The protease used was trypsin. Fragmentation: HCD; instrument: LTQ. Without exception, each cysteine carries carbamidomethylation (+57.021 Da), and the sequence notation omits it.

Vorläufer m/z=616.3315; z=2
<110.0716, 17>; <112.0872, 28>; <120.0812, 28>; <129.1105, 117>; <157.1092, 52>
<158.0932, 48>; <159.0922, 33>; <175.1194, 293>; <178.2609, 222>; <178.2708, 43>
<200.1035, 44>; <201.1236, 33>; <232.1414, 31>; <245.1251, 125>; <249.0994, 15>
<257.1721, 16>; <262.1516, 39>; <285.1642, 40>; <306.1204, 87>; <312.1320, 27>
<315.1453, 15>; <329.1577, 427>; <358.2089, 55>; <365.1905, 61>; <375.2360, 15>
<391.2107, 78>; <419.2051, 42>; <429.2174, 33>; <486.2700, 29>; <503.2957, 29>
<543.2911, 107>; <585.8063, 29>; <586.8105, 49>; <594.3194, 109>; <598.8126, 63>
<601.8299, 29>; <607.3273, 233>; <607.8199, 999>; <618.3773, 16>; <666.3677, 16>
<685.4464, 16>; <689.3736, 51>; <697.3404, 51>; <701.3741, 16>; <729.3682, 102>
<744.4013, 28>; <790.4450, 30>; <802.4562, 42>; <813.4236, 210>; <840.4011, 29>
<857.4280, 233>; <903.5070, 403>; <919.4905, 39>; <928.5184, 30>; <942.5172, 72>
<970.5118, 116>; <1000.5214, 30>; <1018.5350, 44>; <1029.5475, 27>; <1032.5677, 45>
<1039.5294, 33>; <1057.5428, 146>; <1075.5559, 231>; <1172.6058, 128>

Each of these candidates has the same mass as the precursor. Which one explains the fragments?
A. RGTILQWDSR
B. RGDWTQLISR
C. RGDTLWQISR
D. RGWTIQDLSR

C, i.e. RGDTLWQISR. How many b and y ions match? 6 for A, 11 for B, 17 for C and 9 for D.

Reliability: very strong
Annotated peaks: y1 175.1194; y2 262.1516; y3 375.2360; y4 503.2957; y5 689.3736; y6 802.4562; y7 903.5070; y8 1018.5350; y9 1075.5559; b3 329.1577; b5 543.2911; b6 729.3682; b6++ 365.1905; b7 857.4280; b7++ 429.2174; b8 970.5118; b9 1057.5428; y1-H2O 157.1092; y1-NH3 158.0932; y2-NH3 245.1251; y3-NH3 358.2089; y4-NH3 486.2700; y8-H2O 1000.5214; b3-NH3 312.1320; b7-NH3 840.4011; b9-H2O 1039.5294; a6 701.3741; a8 942.5172; a9 1029.5475; precursor-H2O++ 607.3273; precursor-NH3++ 607.8199; internal-IS 201.1236; internal-WQ 315.1453; Imm-R-NH3 112.0872; Imm-W 159.0922